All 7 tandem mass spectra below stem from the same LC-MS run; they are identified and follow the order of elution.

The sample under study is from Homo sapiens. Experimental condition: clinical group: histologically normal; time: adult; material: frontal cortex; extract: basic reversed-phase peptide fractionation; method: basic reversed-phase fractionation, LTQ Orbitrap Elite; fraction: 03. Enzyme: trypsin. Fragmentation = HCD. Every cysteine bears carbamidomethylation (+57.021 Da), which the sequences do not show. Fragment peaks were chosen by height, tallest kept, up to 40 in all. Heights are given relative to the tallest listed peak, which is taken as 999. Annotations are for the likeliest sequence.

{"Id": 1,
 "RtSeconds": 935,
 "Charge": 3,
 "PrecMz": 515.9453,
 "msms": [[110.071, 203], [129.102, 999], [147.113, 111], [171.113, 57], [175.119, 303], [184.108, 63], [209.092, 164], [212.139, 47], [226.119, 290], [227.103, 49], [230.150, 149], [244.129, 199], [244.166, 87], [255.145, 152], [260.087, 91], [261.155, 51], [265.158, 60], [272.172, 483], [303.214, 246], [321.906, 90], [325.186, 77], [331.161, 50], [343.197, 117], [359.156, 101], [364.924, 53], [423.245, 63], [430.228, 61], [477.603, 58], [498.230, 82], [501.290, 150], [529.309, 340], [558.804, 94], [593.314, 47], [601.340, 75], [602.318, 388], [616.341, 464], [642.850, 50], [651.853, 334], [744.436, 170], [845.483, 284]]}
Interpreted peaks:
* 175.12 = y1
* 212.14 = internal TK-H2O
* 226.12 = b2-H2O
* 227.10 = b2-NH3
* 230.15 = internal TK
* 244.13 = b2
* 260.09 = internal SDG
* 265.16 = y4++
* 303.21 = y2
* 325.19 = b3-H2O
* 343.20 = b3
* 359.16 = internal VSDG
* 423.25 = y7++
* 430.23 = b4
* 477.60 = y13+++
* 501.29 = y9++
* 529.31 = y4
* 558.80 = y10++
* 593.31 = y11-H2O++
* 602.32 = y11++
* 616.34 = y5
* 642.85 = y12-H2O++
* 651.85 = y12++
* 744.44 = y6
* 845.48 = y7
Possible sequences: {"DKVSDGVTKSPEKR": "99%"}
Formula: C64H112N20O24
Precursor error: -1.1 ppm
Explained intensity: 61%
Neutral mass: 1544.814 Da

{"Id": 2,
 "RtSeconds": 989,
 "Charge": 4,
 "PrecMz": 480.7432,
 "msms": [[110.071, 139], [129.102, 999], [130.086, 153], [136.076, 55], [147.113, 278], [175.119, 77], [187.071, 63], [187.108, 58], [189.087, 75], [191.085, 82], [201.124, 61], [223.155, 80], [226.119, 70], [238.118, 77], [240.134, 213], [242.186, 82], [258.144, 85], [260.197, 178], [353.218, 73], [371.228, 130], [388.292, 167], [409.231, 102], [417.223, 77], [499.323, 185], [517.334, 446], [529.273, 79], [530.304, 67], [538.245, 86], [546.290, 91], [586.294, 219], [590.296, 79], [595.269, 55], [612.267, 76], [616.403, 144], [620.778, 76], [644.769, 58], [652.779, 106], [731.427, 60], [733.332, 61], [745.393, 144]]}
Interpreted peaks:
* 129.10 = y1-H2O
* 130.09 = y1-NH3
* 147.11 = y1
* 191.09 = a2
* 242.19 = y2-H2O
* 260.20 = y2
* 353.22 = internal EKL-H2O
* 371.23 = internal EKL
* 388.29 = y3
* 499.32 = y4-H2O
* 517.33 = y4
* 538.25 = b10++
* 595.27 = b11++
* 616.40 = y5
* 652.78 = b12++
* 731.43 = y6
Possible sequences: {"M(ox)AKGEENKGNNDVEKLK": "90%"}
Formula: C78H134N24O30S
Precursor error: +1.0 ppm
Explained intensity: 60%
Neutral mass: 1918.944 Da

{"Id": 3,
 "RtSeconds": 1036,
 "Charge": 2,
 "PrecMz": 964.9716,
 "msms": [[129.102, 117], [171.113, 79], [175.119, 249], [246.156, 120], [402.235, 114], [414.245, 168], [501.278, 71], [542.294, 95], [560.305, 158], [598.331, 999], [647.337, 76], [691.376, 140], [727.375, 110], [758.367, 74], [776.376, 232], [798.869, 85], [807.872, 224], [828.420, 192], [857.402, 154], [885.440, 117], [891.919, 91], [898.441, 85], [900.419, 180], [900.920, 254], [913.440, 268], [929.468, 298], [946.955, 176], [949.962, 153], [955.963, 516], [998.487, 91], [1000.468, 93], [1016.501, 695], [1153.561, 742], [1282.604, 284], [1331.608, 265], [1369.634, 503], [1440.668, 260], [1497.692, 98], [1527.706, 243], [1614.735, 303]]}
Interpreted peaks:
* 175.12 = y1
* 246.16 = y2
* 402.24 = b4
* 414.25 = y4
* 501.28 = y5
* 542.29 = b6-H2O
* 560.31 = b6
* 598.33 = y6
* 647.34 = b7
* 727.38 = y7
* 758.37 = b8-H2O
* 776.38 = b8
* 798.87 = y16-H2O++
* 807.87 = y16++
* 828.42 = y8
* 857.40 = y17++
* 885.44 = a9
* 891.92 = y18-H2O++
* 900.92 = y18++
* 913.44 = b9
* 929.47 = y9
* 955.96 = p-H2O++
* 998.49 = y10-H2O
* 1000.47 = b10
* 1016.50 = y10
* 1153.56 = y11
* 1282.60 = y12
* 1331.61 = b13
* 1369.63 = y13
* 1440.67 = y14
* 1497.69 = b15-H2O
* 1527.71 = y15
* 1614.74 = y16
Possible sequences: {"KSVSSASEHSTTEPSPAAR": "99%"}
Formula: C78H129N25O32
Precursor error: +2.6 ppm
Explained intensity: 90%
Neutral mass: 1927.929 Da

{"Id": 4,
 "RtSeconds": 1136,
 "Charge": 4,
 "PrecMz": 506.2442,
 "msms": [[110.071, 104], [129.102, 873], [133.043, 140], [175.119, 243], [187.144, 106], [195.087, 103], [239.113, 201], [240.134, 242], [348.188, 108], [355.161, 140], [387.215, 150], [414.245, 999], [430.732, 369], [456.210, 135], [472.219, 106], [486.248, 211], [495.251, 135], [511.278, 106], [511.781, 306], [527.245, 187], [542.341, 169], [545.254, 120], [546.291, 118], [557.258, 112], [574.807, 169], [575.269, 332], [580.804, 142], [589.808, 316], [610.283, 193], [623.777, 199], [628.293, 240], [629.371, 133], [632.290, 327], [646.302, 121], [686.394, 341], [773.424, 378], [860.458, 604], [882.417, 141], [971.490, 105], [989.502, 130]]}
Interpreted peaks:
* 133.04 = C(cam) immonium
* 175.12 = y1
* 240.13 = b2-H2O
* 355.16 = b3-H2O
* 387.22 = y8++
* 414.25 = y4
* 430.73 = y9++
* 456.21 = b4-H2O
* 486.25 = y10-H2O++
* 495.25 = y10++
* 527.25 = b5-H2O
* 542.34 = y5
* 545.25 = b5
* 575.27 = y11++
* 623.78 = y12-NH3++
* 628.29 = b6-H2O
* 629.37 = y6
* 632.29 = y12++
* 646.30 = b6
* 686.39 = y7
* 773.42 = y8
* 860.46 = y9
* 971.49 = y10-H2O
* 989.50 = y10
Possible sequences: {"EKDTATLNCQ(deam)SSGSKPAAR": "98%"}
Formula: C80H136N26O33S
Precursor error: -0.3 ppm
Explained intensity: 66%
Neutral mass: 2020.948 Da

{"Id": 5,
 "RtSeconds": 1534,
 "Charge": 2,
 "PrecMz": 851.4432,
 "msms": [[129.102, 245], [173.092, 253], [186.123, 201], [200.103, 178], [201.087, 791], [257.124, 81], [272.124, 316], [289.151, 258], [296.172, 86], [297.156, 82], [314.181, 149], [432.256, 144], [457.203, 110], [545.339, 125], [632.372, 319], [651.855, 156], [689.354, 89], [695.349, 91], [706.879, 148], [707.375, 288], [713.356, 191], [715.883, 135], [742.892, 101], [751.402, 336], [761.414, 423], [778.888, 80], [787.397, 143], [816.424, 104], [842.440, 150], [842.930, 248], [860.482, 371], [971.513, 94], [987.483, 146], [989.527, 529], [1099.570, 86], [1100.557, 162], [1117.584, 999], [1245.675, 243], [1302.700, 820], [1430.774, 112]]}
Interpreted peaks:
* 129.10 = y1-H2O
* 173.09 = a2
* 186.12 = internal GK
* 200.10 = internal AQ
* 201.09 = b2
* 257.12 = internal AQG
* 272.12 = b3
* 314.18 = internal QGK
* 432.26 = y3
* 457.20 = b5
* 545.34 = y4
* 632.37 = y5
* 651.86 = y11++
* 695.35 = b7-H2O
* 706.88 = y12-H2O++
* 707.38 = y12-NH3++
* 713.36 = b7
* 715.88 = y12++
* 742.89 = y13-NH3++
* 751.40 = y13++
* 761.41 = y6
* 842.44 = p-H2O++
* 842.93 = p-NH3++
* 860.48 = y7
* 971.51 = y8-H2O
* 989.53 = y8
* 1099.57 = y9-H2O
* 1100.56 = y9-NH3
* 1117.58 = y9
* 1245.68 = y10
* 1302.70 = y11
Possible sequences: {"AEAQGKQEVESLREK": "99%"}
Formula: C70H120N22O27
Precursor error: +1.5 ppm
Explained intensity: 89%
Neutral mass: 1700.872 Da

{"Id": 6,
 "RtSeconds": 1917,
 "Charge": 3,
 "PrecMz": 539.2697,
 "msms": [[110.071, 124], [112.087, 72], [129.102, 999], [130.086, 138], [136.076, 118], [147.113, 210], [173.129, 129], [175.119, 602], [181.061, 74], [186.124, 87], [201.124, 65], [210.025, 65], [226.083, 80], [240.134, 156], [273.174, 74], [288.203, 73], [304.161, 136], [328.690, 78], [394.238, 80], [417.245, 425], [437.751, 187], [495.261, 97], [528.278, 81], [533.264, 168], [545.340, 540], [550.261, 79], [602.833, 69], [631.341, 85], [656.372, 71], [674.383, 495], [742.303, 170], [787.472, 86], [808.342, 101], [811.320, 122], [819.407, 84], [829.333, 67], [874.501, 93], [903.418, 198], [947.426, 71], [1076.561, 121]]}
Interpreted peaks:
* 112.09 = R-NH3 immonium
* 173.13 = internal SL-CO
* 175.12 = y1
* 186.12 = internal GK
* 201.12 = internal SL
* 226.08 = b2
* 273.17 = y4++
* 304.16 = y2
* 328.69 = y5-H2O++
* 394.24 = y6++
* 417.25 = y3
* 437.75 = y7++
* 495.26 = y8++
* 533.26 = p-H2O+++
* 545.34 = y4
* 602.83 = y10++
* 631.34 = y11++
* 656.37 = y5-H2O
* 674.38 = y5
* 742.30 = b7
* 787.47 = y6
* 811.32 = b8-H2O
* 829.33 = b8
* 874.50 = y7
* 1076.56 = y9
Possible sequences: {"(pyro)-QNEGKSDSLEKIER": "99%"}
Formula: C66H110N20O27
Precursor error: +1.4 ppm
Explained intensity: 62%
Neutral mass: 1614.787 Da

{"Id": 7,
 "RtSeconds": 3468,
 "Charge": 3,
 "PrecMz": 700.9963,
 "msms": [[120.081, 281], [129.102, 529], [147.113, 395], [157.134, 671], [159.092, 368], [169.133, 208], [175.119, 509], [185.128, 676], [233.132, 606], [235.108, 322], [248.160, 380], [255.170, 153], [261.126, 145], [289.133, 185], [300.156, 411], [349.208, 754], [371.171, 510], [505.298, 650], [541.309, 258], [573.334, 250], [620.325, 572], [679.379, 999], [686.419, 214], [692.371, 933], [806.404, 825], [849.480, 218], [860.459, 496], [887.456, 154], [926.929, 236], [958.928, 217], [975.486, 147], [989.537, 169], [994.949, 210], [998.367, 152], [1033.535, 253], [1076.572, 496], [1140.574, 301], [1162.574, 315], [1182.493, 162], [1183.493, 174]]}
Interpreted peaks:
* 120.08 = F immonium
* 129.10 = y1-H2O
* 147.11 = y1
* 157.13 = a2
* 159.09 = W immonium
* 185.13 = b2
* 248.16 = y2
* 289.13 = internal CK
* 300.16 = b3
* 349.21 = y3
* 505.30 = y5
* 620.33 = y6
* 806.40 = y7
* 926.93 = y16-CH4SO++
* 958.93 = y16++
* 1033.54 = y9
* 1162.57 = y10
* 1182.49 = b10
* 1183.49 = b10 M+1
Possible sequences: {"IADFGM(ox)CKENIWDGVTTK": "99%"}
Formula: C91H141N23O30S2
Precursor error: +0.7 ppm
Explained intensity: 52%
Neutral mass: 2099.967 Da